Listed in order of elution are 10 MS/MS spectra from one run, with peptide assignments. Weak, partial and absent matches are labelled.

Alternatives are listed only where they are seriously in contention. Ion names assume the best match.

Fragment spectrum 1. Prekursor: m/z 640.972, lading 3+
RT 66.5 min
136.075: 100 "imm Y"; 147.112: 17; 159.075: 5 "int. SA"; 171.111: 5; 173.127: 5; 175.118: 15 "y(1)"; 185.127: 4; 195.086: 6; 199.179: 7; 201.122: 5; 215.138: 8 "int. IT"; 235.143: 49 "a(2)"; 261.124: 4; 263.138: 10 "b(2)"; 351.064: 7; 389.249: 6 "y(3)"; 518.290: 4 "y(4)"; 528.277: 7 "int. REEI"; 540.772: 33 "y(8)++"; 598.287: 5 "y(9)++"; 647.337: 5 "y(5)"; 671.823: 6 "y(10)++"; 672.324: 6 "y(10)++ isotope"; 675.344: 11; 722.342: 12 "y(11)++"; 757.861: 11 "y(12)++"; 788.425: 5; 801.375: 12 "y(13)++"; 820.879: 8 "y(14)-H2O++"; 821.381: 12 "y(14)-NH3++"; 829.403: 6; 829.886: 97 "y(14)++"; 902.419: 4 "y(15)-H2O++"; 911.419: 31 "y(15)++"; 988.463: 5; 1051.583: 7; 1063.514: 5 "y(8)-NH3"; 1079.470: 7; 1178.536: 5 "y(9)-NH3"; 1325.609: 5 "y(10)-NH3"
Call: VYGSATFN(deam)YNREEITR (confident)
Theoretical neutral mass: 1919.9014 Da
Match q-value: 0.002
Measured neutral mass: 1919.894 Da

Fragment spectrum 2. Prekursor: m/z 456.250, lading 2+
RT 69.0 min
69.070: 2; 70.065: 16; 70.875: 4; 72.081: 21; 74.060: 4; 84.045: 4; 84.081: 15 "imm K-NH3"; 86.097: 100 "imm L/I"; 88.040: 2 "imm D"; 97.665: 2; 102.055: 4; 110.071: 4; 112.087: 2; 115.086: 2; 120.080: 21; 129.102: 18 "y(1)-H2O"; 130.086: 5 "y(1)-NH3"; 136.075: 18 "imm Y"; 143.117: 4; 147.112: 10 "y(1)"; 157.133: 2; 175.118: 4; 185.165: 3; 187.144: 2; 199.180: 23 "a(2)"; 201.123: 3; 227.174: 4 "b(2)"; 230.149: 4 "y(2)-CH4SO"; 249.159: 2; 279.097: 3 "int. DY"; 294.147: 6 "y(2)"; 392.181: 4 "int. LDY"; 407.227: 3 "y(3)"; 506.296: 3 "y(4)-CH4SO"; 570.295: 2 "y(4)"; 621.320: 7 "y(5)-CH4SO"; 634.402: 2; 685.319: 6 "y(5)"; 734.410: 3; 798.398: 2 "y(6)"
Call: LLDYLM(ox)K (probable)
Theoretical neutral mass: 910.4834 Da
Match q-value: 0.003
Measured neutral mass: 910.485 Da

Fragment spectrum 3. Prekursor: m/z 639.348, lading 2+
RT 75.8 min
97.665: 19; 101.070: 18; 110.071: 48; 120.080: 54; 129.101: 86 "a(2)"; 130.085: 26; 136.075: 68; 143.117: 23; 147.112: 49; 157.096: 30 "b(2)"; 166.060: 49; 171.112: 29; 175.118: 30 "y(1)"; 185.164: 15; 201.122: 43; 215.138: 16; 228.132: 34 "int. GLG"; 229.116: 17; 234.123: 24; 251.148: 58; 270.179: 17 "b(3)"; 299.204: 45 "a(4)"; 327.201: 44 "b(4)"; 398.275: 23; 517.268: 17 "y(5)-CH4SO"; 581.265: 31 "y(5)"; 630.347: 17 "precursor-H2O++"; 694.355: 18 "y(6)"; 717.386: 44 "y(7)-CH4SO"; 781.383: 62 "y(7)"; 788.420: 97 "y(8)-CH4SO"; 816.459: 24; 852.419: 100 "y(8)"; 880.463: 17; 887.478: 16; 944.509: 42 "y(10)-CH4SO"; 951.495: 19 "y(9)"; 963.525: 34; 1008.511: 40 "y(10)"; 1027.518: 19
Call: VGLGVASLSM(ox)TAR (confident)
Theoretical neutral mass: 1276.6809 Da
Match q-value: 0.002
Measured neutral mass: 1276.681 Da

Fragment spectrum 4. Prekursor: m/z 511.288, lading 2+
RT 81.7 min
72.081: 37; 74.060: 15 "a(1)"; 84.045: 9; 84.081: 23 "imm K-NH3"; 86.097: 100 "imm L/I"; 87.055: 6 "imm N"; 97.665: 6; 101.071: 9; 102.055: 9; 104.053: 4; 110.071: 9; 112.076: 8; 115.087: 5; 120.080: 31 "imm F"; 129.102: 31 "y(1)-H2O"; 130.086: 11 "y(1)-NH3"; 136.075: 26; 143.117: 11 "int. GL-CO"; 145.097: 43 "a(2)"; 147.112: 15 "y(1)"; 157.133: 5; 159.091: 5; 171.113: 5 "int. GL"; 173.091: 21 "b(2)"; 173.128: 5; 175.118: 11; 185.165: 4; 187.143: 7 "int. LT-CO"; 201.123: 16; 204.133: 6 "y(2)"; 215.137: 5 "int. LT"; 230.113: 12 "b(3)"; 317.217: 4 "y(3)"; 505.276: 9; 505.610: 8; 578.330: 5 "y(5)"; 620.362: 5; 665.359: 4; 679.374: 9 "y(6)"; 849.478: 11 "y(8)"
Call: TAGLTFNLGK (confident)
Theoretical neutral mass: 1020.5604 Da
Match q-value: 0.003
Measured neutral mass: 1020.561 Da

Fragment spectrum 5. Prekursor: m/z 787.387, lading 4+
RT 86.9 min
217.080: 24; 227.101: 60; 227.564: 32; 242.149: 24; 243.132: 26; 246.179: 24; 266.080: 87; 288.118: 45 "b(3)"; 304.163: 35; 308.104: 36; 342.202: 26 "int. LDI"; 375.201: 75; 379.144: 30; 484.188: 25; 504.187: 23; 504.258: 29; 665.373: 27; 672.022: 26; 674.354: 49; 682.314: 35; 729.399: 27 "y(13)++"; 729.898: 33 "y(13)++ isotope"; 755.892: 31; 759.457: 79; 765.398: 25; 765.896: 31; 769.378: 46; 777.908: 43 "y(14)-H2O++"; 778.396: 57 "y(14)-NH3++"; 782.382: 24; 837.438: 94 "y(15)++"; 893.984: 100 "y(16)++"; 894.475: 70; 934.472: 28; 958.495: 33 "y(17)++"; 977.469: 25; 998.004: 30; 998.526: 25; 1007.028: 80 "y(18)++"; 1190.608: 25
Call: SAELDIM(ox)QN(deam)NPEITDETGTAPRIDELKK with an M+1 precursor (unlikely) / SAELDIM(ox)QNN(deam)PEITDETGTAPRIDELKK with an M+1 precursor (unlikely) / SAELDIM(ox)Q(deam)NNPEITDETGTAPRIDELKK with an M+1 precursor (unlikely) / SAELDIM(ox)QNNPEITDETGTAPRIDELKK with an M+2 precursor (unlikely)
Either deamidation, or the instrument picked a heavier isotope.
Measured neutral mass: 3145.519 Da (M+1 peak)

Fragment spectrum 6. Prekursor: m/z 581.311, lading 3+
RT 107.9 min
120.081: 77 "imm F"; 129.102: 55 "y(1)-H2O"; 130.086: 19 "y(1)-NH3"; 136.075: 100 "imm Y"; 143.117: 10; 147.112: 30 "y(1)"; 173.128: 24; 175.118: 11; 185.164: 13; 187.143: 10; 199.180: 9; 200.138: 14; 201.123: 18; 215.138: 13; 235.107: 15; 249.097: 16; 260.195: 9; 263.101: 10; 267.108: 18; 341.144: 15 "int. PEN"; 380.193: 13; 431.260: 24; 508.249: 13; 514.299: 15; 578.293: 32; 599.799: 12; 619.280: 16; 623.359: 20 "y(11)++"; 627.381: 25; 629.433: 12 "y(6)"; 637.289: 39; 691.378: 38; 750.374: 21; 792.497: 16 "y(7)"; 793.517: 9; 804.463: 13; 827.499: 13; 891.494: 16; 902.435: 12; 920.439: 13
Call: YN(deam)FAPENIYALVAKK (possible)
Measured neutral mass: 1740.911 Da

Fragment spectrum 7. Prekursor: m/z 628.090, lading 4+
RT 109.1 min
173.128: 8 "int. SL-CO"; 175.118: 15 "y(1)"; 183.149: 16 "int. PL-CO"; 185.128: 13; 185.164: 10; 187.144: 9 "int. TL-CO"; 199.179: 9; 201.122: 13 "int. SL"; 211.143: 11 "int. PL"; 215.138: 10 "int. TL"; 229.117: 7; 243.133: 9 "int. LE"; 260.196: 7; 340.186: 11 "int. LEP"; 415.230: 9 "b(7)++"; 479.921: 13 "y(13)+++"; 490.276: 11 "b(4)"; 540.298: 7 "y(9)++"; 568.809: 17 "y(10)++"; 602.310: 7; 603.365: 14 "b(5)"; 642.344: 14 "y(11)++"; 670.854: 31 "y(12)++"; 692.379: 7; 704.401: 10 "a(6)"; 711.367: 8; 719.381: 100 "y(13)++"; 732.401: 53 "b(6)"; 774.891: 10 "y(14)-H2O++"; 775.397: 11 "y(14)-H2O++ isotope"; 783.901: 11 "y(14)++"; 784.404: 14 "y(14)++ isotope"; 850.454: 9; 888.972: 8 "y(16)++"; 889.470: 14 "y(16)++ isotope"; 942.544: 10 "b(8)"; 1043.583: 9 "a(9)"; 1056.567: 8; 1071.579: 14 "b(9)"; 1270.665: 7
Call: SRFVLEPLEPGFGYTLGNSLRR with an M+1 precursor (confident)
Theoretical neutral mass: 2507.3285 Da
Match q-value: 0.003
Measured neutral mass: 2508.331 Da (M+1 peak)

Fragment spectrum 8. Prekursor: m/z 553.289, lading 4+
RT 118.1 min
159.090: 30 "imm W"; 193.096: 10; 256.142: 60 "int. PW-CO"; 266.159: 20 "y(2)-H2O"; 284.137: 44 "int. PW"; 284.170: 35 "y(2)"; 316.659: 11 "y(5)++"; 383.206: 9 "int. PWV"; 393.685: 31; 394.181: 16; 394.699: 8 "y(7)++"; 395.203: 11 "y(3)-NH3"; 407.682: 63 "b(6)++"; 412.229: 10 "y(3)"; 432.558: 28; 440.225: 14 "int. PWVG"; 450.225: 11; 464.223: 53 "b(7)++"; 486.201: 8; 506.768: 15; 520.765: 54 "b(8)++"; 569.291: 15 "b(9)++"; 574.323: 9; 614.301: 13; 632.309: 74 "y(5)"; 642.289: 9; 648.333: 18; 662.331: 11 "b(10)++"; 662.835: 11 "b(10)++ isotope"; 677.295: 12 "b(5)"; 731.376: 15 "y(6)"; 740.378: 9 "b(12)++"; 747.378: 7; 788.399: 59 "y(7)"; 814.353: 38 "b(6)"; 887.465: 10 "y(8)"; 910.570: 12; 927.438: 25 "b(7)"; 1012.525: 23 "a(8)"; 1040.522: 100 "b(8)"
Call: EN(-nh3)RFFHLIPWVGVGYQHK (likely)
Measured neutral mass: 2209.127 Da

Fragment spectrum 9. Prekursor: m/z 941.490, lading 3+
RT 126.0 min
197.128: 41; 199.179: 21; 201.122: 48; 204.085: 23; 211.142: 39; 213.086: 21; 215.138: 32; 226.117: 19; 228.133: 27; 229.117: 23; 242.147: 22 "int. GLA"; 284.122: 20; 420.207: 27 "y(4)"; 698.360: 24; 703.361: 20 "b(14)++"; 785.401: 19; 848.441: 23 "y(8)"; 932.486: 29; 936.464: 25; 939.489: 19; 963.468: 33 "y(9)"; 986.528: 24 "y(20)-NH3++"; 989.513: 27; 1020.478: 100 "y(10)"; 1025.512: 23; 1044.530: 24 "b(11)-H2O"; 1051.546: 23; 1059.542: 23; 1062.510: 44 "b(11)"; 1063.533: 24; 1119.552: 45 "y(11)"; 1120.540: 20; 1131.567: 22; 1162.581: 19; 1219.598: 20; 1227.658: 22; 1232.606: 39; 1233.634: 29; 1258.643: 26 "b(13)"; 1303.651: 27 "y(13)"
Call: KYNDGLAASAAPVFLALVGDTDVISGEK with an M+1 precursor (probable)
Theoretical neutral mass: 2820.4545 Da
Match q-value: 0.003
Measured neutral mass: 2821.448 Da (M+1 peak)

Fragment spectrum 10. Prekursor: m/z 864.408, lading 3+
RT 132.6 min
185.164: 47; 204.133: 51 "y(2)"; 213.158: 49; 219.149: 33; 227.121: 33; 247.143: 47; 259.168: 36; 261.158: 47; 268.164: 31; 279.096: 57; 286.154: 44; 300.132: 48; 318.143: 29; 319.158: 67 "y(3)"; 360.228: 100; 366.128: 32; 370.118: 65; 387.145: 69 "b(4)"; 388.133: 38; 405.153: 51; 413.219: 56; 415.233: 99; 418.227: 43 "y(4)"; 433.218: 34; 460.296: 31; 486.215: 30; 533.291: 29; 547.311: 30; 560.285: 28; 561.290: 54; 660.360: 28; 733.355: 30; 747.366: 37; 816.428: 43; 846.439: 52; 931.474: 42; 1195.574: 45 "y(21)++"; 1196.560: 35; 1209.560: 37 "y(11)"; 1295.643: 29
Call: EADAIC(cam)M(ox)VTRAFEDPDVVHVDGK with an M+1 precursor (possible)
Measured neutral mass: 2590.202 Da (M+1 peak)

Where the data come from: Digestion: trypsin. Instrument and fragmentation method: Q Exactive Plus, HCD.